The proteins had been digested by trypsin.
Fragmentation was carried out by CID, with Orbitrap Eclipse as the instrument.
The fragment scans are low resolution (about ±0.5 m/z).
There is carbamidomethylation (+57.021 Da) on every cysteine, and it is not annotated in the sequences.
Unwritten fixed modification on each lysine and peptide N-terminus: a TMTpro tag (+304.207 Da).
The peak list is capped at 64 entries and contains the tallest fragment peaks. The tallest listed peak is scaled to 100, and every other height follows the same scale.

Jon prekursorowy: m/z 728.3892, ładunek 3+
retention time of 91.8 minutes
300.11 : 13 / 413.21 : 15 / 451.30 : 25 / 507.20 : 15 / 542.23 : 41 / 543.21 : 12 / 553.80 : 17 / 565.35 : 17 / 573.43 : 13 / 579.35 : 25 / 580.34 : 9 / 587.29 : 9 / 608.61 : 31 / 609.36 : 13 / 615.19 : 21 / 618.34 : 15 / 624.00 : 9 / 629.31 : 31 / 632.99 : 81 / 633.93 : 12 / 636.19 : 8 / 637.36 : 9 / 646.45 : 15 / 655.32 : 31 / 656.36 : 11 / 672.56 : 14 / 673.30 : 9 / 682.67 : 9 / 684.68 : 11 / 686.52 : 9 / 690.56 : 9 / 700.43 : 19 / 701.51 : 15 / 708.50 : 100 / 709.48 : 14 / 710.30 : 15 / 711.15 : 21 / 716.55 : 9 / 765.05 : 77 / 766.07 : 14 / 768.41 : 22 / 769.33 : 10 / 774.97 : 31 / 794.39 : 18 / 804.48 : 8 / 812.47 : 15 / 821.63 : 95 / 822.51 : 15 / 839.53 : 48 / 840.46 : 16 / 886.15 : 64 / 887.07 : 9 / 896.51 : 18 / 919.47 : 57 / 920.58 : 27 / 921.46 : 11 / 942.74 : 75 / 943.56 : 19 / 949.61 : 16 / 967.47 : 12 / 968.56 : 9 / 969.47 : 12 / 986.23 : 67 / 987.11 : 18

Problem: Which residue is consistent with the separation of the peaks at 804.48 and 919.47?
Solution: The observed gap, 114.99, agrees with the residue mass of aspartate (D), 115.03.

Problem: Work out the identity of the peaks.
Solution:
- 300.11: y3
- 413.21: y4
- 542.23: y5
- 543.21: y5 isotope
- 608.61: b9^2+
- 618.34: b3
- 632.99: y12^2+
- 655.32: y6
- 656.36: y6 isotope
- 690.56: y13^2+
- 708.50: b11^2+
- 765.05: b12^2+
- 768.41: y7
- 769.33: y7 isotope
- 804.48: b5
- 821.63: b13^2+
- 839.53: y8
- 840.46: y8 isotope
- 886.15: b14^2+
- 896.51: y17^2+
- 919.47: b6
- 920.58: b6 isotope
- 942.74: b15^2+
- 967.47: y9
- 968.56: y9 isotope
- 986.23: b16^2+

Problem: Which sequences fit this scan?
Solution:
* SILDADPEAQALLEISGH (confidence 99%)

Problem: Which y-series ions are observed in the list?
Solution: y3, y4, y5, y6, y7, y8, y9, y12, y13 and y17.

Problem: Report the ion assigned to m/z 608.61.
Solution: m/z 608.61 is identified as b9^2+, representing the first 9 residues (SILDADPEA), charge 2+.

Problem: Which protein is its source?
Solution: MTOR-associated protein MEAK7 (MEAK7, Q6P9B6), residues 425 to 442.